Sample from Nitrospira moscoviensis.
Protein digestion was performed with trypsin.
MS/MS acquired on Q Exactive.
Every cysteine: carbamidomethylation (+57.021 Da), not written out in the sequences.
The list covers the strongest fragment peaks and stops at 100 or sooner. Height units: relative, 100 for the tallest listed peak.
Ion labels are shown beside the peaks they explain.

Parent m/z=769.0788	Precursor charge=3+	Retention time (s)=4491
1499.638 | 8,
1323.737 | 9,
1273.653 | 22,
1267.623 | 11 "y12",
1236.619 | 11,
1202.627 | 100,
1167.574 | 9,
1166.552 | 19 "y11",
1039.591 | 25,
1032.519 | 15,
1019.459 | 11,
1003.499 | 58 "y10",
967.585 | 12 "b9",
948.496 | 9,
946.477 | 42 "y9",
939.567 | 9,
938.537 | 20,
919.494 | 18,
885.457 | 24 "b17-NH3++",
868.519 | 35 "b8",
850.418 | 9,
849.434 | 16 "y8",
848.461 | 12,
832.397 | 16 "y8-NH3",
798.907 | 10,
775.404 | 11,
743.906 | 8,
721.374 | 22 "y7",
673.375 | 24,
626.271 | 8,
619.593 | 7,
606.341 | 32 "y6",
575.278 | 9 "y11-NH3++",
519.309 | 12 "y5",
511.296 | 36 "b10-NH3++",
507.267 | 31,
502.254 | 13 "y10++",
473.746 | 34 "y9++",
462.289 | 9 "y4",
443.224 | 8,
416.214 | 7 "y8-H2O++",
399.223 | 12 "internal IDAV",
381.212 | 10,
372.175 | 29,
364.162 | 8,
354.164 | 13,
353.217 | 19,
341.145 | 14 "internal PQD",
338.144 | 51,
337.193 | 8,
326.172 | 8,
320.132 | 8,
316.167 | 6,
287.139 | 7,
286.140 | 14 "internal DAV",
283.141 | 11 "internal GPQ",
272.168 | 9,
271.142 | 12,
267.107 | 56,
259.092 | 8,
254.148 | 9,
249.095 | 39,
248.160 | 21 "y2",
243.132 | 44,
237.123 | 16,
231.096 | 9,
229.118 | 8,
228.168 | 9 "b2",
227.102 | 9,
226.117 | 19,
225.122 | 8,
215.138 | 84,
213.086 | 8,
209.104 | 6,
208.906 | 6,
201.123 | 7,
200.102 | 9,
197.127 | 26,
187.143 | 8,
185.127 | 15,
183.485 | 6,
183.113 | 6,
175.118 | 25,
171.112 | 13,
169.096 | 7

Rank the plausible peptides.
VKEIIDAVVATYGPQDSGTITK, probability 99%

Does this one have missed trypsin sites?
1; cleavage was missed after K2.

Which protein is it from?
Antitoxin SocA-like Panacea domain-containing protein (NITMOv2_0917, A0A0K2G8Q2), residues 110 to 131.

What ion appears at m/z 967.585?
The ion at m/z 967.585 is b9, corresponding to the first 9 residues (VKEIIDAVV), charge 1+.

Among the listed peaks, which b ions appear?
b2, b8 and b9.